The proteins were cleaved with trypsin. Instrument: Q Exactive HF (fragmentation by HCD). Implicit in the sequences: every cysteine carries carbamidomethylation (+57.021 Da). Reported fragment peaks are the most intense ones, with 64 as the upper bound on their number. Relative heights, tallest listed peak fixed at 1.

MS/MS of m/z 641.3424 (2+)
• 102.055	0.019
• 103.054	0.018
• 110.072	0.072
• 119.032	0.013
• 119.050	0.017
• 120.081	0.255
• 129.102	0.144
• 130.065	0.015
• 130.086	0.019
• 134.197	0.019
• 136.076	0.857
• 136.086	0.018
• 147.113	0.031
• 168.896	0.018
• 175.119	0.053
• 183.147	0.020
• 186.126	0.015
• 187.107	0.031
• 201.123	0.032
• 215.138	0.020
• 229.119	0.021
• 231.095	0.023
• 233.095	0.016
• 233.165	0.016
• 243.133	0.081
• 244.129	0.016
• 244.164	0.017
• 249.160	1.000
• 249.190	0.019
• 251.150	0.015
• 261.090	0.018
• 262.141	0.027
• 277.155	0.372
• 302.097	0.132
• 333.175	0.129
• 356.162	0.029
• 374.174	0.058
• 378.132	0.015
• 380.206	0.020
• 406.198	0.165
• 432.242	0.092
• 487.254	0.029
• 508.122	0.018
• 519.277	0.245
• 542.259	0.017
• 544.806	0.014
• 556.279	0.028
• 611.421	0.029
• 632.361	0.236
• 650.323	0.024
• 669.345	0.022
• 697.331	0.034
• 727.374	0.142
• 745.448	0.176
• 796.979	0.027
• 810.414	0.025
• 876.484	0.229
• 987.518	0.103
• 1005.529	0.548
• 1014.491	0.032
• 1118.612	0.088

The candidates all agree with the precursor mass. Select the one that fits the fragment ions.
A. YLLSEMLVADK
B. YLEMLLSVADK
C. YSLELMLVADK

Best fit: B

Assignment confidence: 99%
Fragment annotation: 147.113 y1 +K, 262.141 y2 +D, 333.175 y3 +A, 432.242 y4 +V, 519.277 y5 +S, 632.361 y6 +L, 745.448 y7 +L, 876.484 y8 +M, 1005.529 y9 +E, 1118.612 y10 +L, 277.155 b2 +YL, 406.198 b3 +E, 650.323 b5 +ML, 129.102 y1-H2O, 130.086 y1-NH3, 244.129 y2-H2O, 987.518 y9-H2O, 249.160 a2, 187.107 int. SV, 201.123 int. LS, 215.138 int. LE-CO, 233.095 int. EM-CO, 243.133 int. LE, 261.090 int. EM, 356.162 int. LEM-H2O, 374.174 int. LEM, 102.055 imm(E), 136.076 imm(Y)